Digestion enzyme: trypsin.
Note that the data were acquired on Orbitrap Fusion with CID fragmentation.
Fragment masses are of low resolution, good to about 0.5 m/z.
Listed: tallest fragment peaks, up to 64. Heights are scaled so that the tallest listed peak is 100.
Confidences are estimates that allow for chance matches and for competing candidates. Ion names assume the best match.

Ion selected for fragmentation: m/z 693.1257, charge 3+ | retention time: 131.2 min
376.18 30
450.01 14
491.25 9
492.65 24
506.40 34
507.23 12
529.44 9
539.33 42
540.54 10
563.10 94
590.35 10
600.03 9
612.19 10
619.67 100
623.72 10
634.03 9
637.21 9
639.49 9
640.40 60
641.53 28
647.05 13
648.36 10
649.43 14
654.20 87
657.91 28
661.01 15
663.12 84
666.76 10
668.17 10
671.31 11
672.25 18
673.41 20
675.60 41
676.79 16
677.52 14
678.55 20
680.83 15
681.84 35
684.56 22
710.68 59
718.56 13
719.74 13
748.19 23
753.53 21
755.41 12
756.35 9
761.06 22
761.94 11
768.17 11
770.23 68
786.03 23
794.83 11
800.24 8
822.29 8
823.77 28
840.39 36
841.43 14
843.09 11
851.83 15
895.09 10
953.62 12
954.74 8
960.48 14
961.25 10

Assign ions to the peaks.
376.18 → y1
539.33 → y2
640.40 → y3
753.53 → y4
840.39 → y5
953.62 → y6
590.35 → y8++
450.01 → b4++
506.40 → b5++
563.10 → b6++
619.67 → b7++
663.12 → b8++
770.23 → b10++
851.83 → b11++
710.68 → b9-H2O++
641.53 → y3 iso1
841.43 → y5 iso1
954.74 → y6 iso1

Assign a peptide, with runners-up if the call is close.
[TMT6plex]-K[TMT6plex]IPTIILSITYK[TMT6plex]
Est. probability: 99%
Other contenders: none close